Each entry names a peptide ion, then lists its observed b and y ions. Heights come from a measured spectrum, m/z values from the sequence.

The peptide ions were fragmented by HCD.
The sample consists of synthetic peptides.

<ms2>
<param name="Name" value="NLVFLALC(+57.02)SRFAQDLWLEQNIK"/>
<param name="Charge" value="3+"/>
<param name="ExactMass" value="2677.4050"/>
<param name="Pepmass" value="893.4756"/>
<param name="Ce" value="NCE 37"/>
<msms>
  <Peak mz="228.134" intensity="100" annotation="b2"/>
  <Peak mz="327.203" intensity="81" annotation="b3"/>
  <Peak mz="744.425" intensity="23" annotation="y6"/>
  <Peak mz="374.240" intensity="20" annotation="y3"/>
  <Peak mz="502.298" intensity="19" annotation="y4"/>
  <Peak mz="631.341" intensity="18" annotation="y5"/>
  <Peak mz="260.197" intensity="18" annotation="y2"/>
  <Peak mz="147.113" intensity="17" annotation="y1"/>
  <Peak mz="1046.536" intensity="14" annotation="y17(2+)"/>
  <Peak mz="930.504" intensity="12" annotation="y7"/>
  <Peak mz="1176.612" intensity="11" annotation="y19(2+)"/>
  <Peak mz="1011.017" intensity="8" annotation="y16(2+)"/>
  <Peak mz="1043.588" intensity="8" annotation="y8"/>
</msms>
</ms2>

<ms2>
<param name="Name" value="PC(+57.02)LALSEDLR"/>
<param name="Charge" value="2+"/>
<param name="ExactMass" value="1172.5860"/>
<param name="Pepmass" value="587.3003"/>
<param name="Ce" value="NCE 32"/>
<msms>
  <Peak mz="258.091" intensity="100" annotation="b2"/>
  <Peak mz="803.426" intensity="89" annotation="y7"/>
  <Peak mz="916.510" intensity="86" annotation="y8"/>
  <Peak mz="288.203" intensity="86" annotation="y2"/>
  <Peak mz="1076.541" intensity="45" annotation="y9"/>
  <Peak mz="732.389" intensity="45" annotation="y6"/>
  <Peak mz="619.305" intensity="42" annotation="y5"/>
  <Peak mz="371.175" intensity="40" annotation="b3"/>
  <Peak mz="442.212" intensity="30" annotation="b4"/>
  <Peak mz="175.119" intensity="16" annotation="y1"/>
  <Peak mz="886.398" intensity="8" annotation="b8"/>
  <Peak mz="403.230" intensity="6" annotation="y3"/>
  <Peak mz="555.296" intensity="6" annotation="b5"/>
  <Peak mz="532.273" intensity="6" annotation="y4"/>
  <Peak mz="538.774" intensity="3" annotation="y9(2+)"/>
  <Peak mz="642.328" intensity="2" annotation="b6"/>
</msms>
</ms2>

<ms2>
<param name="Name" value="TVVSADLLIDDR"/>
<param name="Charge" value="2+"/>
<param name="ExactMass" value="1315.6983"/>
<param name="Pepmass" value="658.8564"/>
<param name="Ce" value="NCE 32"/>
<msms>
  <Peak mz="1017.521" intensity="100" annotation="y9"/>
  <Peak mz="1116.589" intensity="99" annotation="y10"/>
  <Peak mz="201.123" intensity="91" annotation="b2"/>
  <Peak mz="930.489" intensity="35" annotation="y8"/>
  <Peak mz="859.452" intensity="35" annotation="y7"/>
  <Peak mz="290.146" intensity="34" annotation="y2"/>
  <Peak mz="744.425" intensity="33" annotation="y6"/>
  <Peak mz="631.341" intensity="23" annotation="y5"/>
  <Peak mz="175.119" intensity="20" annotation="y1"/>
  <Peak mz="518.257" intensity="18" annotation="y4"/>
  <Peak mz="405.173" intensity="13" annotation="y3"/>
  <Peak mz="300.192" intensity="10" annotation="b3"/>
  <Peak mz="573.288" intensity="2" annotation="b6"/>
  <Peak mz="458.261" intensity="2" annotation="b5"/>
</msms>
</ms2>

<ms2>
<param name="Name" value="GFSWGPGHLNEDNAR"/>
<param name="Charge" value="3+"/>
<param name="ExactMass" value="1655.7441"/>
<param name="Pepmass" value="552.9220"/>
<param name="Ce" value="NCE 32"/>
<msms>
  <Peak mz="590.279" intensity="100" annotation="y11(2+)"/>
  <Peak mz="561.768" intensity="43" annotation="y10(2+)"/>
  <Peak mz="205.097" intensity="24" annotation="b2"/>
  <Peak mz="718.311" intensity="23" annotation="y6"/>
  <Peak mz="726.834" intensity="23" annotation="y13(2+)"/>
  <Peak mz="484.731" intensity="20" annotation="y8(2+)"/>
  <Peak mz="683.318" intensity="18" annotation="y12(2+)"/>
  <Peak mz="831.396" intensity="16" annotation="y7"/>
  <Peak mz="360.199" intensity="14" annotation="y3"/>
  <Peak mz="292.129" intensity="10" annotation="b3"/>
  <Peak mz="604.269" intensity="7" annotation="y5"/>
  <Peak mz="513.242" intensity="6" annotation="y9(2+)"/>
  <Peak mz="475.226" intensity="6" annotation="y4"/>
  <Peak mz="175.119" intensity="6" annotation="y1"/>
  <Peak mz="1025.476" intensity="4" annotation="y9"/>
  <Peak mz="968.454" intensity="3" annotation="y8"/>
  <Peak mz="1179.550" intensity="3" annotation="y11"/>
  <Peak mz="246.156" intensity="2" annotation="y2"/>
  <Peak mz="1122.529" intensity="2" annotation="y10"/>
  <Peak mz="535.230" intensity="2" annotation="b5"/>
  <Peak mz="416.201" intensity="1" annotation="y7(2+)"/>
  <Peak mz="591.770" intensity="1" annotation="b11(2+)"/>
  <Peak mz="478.208" intensity="1" annotation="b4"/>
  <Peak mz="302.638" intensity="1" annotation="y5(2+)"/>
  <Peak mz="689.304" intensity="1" annotation="b7"/>
  <Peak mz="359.659" intensity="1" annotation="y6(2+)"/>
  <Peak mz="632.283" intensity="1" annotation="b6"/>
</msms>
</ms2>

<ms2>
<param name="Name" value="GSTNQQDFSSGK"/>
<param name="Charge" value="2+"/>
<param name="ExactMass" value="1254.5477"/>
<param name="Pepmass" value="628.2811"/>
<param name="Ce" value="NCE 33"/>
<msms>
  <Peak mz="768.352" intensity="100" annotation="y7"/>
  <Peak mz="640.294" intensity="90" annotation="y6"/>
  <Peak mz="378.198" intensity="87" annotation="y4"/>
  <Peak mz="291.166" intensity="69" annotation="y3"/>
  <Peak mz="525.267" intensity="65" annotation="y5"/>
  <Peak mz="1010.454" intensity="62" annotation="y9"/>
  <Peak mz="896.411" intensity="61" annotation="y8"/>
  <Peak mz="204.134" intensity="51" annotation="y2"/>
  <Peak mz="488.210" intensity="37" annotation="b5"/>
  <Peak mz="147.113" intensity="29" annotation="y1"/>
  <Peak mz="145.061" intensity="16" annotation="b2"/>
  <Peak mz="360.151" intensity="14" annotation="b4"/>
  <Peak mz="505.731" intensity="12" annotation="y9(2+)"/>
  <Peak mz="1111.501" intensity="10" annotation="y10"/>
  <Peak mz="556.254" intensity="10" annotation="y10(2+)"/>
  <Peak mz="448.709" intensity="5" annotation="y8(2+)"/>
  <Peak mz="599.770" intensity="5" annotation="y11(2+)"/>
  <Peak mz="246.108" intensity="3" annotation="b3"/>
</msms>
</ms2>

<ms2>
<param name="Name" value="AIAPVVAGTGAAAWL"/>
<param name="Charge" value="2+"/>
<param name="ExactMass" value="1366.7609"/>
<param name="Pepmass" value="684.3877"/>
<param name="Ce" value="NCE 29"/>
<msms>
  <Peak mz="318.181" intensity="100" annotation="y2"/>
  <Peak mz="1050.594" intensity="62" annotation="b13"/>
  <Peak mz="185.128" intensity="49" annotation="b2"/>
  <Peak mz="979.557" intensity="35" annotation="b12"/>
  <Peak mz="256.166" intensity="35" annotation="b3"/>
  <Peak mz="551.355" intensity="29" annotation="b6"/>
  <Peak mz="132.102" intensity="27" annotation="y1"/>
  <Peak mz="622.392" intensity="21" annotation="b7"/>
  <Peak mz="908.520" intensity="20" annotation="b11"/>
  <Peak mz="837.483" intensity="17" annotation="b10"/>
  <Peak mz="353.218" intensity="17" annotation="b4"/>
  <Peak mz="452.287" intensity="14" annotation="b5"/>
  <Peak mz="1112.610" intensity="14" annotation="y12"/>
  <Peak mz="817.420" intensity="12" annotation="y9"/>
  <Peak mz="746.383" intensity="10" annotation="y8"/>
</msms>
</ms2>

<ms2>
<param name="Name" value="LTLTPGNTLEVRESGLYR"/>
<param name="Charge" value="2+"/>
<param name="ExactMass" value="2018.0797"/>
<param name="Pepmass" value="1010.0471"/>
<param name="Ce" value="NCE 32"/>
<msms>
  <Peak mz="795.915" intensity="100" annotation="y14(2+)"/>
  <Peak mz="175.119" intensity="88" annotation="y1"/>
  <Peak mz="215.139" intensity="75" annotation="b2"/>
  <Peak mz="979.532" intensity="69" annotation="y8"/>
  <Peak mz="595.320" intensity="54" annotation="y5"/>
  <Peak mz="846.439" intensity="29" annotation="y15(2+)"/>
  <Peak mz="429.271" intensity="26" annotation="b4"/>
  <Peak mz="724.362" intensity="26" annotation="y6"/>
  <Peak mz="1590.823" intensity="25" annotation="y14"/>
  <Peak mz="902.981" intensity="22" annotation="y16(2+)"/>
  <Peak mz="953.505" intensity="18" annotation="y17(2+)"/>
  <Peak mz="1424.774" intensity="18" annotation="b13"/>
  <Peak mz="1844.975" intensity="15" annotation="b17"/>
  <Peak mz="338.182" intensity="13" annotation="y2"/>
  <Peak mz="661.857" intensity="11" annotation="y11(2+)"/>
  <Peak mz="508.288" intensity="9" annotation="y4"/>
  <Peak mz="328.223" intensity="8" annotation="b3"/>
  <Peak mz="611.333" intensity="8" annotation="y10(2+)"/>
  <Peak mz="1040.562" intensity="7" annotation="b10"/>
  <Peak mz="718.878" intensity="7" annotation="y12(2+)"/>
  <Peak mz="1295.732" intensity="5" annotation="b12"/>
  <Peak mz="1493.771" intensity="5" annotation="y13"/>
  <Peak mz="451.266" intensity="4" annotation="y3"/>
</msms>
</ms2>

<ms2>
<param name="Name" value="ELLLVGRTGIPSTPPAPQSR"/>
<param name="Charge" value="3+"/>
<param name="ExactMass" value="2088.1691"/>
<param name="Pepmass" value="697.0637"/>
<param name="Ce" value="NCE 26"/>
<msms>
  <Peak mz="376.706" intensity="100" annotation="y7(2+)"/>
  <Peak mz="752.405" intensity="77" annotation="y7"/>
  <Peak mz="1052.646" intensity="60" annotation="b10"/>
  <Peak mz="519.272" intensity="37" annotation="y10(2+)"/>
  <Peak mz="810.944" intensity="37" annotation="y16(2+)"/>
  <Peak mz="761.410" intensity="31" annotation="y15(2+)"/>
  <Peak mz="867.487" intensity="27" annotation="y17(2+)"/>
  <Peak mz="655.352" intensity="26" annotation="y6"/>
  <Peak mz="1037.537" intensity="19" annotation="y10"/>
  <Peak mz="1337.779" intensity="19" annotation="b13"/>
  <Peak mz="924.029" intensity="18" annotation="y18(2+)"/>
  <Peak mz="243.134" intensity="18" annotation="b2"/>
  <Peak mz="356.218" intensity="15" annotation="b3"/>
  <Peak mz="939.562" intensity="12" annotation="b9"/>
  <Peak mz="427.230" intensity="8" annotation="y8(2+)"/>
  <Peak mz="853.453" intensity="6" annotation="y8"/>
  <Peak mz="940.485" intensity="5" annotation="y9"/>
  <Peak mz="469.302" intensity="5" annotation="b4"/>
  <Peak mz="487.262" intensity="4" annotation="y4"/>
  <Peak mz="328.180" intensity="4" annotation="y6(2+)"/>
  <Peak mz="470.285" intensity="4" annotation="b9(2+)"/>
  <Peak mz="568.370" intensity="4" annotation="b5"/>
  <Peak mz="526.827" intensity="3" annotation="b10(2+)"/>
  <Peak mz="1236.731" intensity="3" annotation="b12"/>
  <Peak mz="781.493" intensity="1" annotation="b7"/>
  <Peak mz="575.353" intensity="1" annotation="b11(2+)"/>
  <Peak mz="558.299" intensity="1" annotation="y5"/>
  <Peak mz="244.135" intensity="1" annotation="y4(2+)"/>
  <Peak mz="175.119" intensity="1" annotation="y1"/>
</msms>
</ms2>